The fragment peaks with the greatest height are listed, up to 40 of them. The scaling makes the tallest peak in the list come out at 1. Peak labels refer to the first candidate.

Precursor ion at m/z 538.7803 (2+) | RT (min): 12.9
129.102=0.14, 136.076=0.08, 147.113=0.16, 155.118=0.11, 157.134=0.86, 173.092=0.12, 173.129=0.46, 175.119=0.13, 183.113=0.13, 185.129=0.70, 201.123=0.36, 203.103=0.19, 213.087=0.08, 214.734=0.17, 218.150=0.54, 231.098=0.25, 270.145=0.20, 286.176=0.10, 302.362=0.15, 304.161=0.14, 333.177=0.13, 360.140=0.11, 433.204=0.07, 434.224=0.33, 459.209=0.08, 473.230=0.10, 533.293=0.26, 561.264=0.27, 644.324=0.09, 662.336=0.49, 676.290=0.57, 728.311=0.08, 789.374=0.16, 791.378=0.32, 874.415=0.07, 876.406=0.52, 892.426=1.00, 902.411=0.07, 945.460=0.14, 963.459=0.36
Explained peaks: y1 147.113 | y2 218.150 | y3 333.177 | y4 434.224 | y5 533.293 | y6 662.336 | y7 791.378 | y8 892.426 | y9 963.459 | b2 185.129 | b3 286.176 | y1-H2O 129.102 | y2-NH3 201.123 | y6-H2O 644.324 | y8-H2O 874.415 | y9-H2O 945.460 | y9-H2O 2+ 473.230 | a2 157.134 | internal AT 173.092 | internal TE-CO 203.103 | internal TE-H2O 213.087 | internal TE 231.098 | internal TEE 360.140 | internal TEEV 459.209
Putative peptide: IATEEVTDAK
Estimated probability: 99%
Modifications: none | Intensity explained: 68% | Backbone bonds with an ion: 9 of 9 | Organism: Legionella pneumophila | Measured neutral mass: 1075.546 Da

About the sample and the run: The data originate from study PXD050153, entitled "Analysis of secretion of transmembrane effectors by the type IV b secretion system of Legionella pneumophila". The sample material stems from Legionella pneumophila. Proteolytic enzyme: trypsin. For these measurements the instrument was Q Exactive and fragmentation was done by HCD.